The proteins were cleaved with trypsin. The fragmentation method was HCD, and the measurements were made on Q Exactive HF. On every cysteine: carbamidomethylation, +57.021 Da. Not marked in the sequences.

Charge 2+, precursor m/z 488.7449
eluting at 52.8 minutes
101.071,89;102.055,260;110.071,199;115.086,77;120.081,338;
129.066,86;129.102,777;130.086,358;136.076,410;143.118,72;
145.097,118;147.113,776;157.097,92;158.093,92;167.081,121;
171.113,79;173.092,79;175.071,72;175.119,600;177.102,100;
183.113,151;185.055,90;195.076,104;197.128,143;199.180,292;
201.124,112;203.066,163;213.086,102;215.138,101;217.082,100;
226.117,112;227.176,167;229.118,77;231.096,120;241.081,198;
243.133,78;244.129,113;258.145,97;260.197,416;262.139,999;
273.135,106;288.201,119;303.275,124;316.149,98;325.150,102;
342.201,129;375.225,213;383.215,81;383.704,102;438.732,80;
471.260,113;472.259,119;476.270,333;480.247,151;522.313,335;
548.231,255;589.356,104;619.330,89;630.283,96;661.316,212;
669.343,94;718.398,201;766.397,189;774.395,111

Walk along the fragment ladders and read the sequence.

Precursor m/z = 488.7449, charge = 2+, neutral mass = 975.475 Da.

y series, reading in from the C-terminus, initial value water plus a proton (19.018):
y1 147.113: +128.095 = K
y2 260.197: +113.084 = L/I
y4 476.270: +216.073 = a mass that would fit D + T, or E + S
y5 589.356: +113.086 = L/I
y6 718.398: +129.042 = E
From the final y ion to the full peptide (MH+): 258.08 = perhaps E + E

Putting the steps together: [258.08]EL[216.073]LK. This is not a full sequence. L is written for L/I.

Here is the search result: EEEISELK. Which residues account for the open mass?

EE weighs 258.085, for the gap of 258.08.
SE weighs 216.075, for the gap of 216.073.
Whole peptide: calculated 975.476 Da, measured 975.475.

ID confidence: 0.99
Labelled peaks: 102.055 [a1] | 129.102 [y1-H2O] | 130.086 [y1-NH3] | 147.113 [y1] | 231.096 [a2] | 241.081 [b2-H2O] | 260.197 [y2] | 476.270 [y4] | 589.356 [y5] | 718.398 [y6]
Probably co-isolated: SDLLEEDR/2 at m/z 488.73, with 175.119 [y1] | 203.066 [b2] | 316.149 [b3] | 548.231 [y4] | 661.316 [y5] | 774.395 [y6]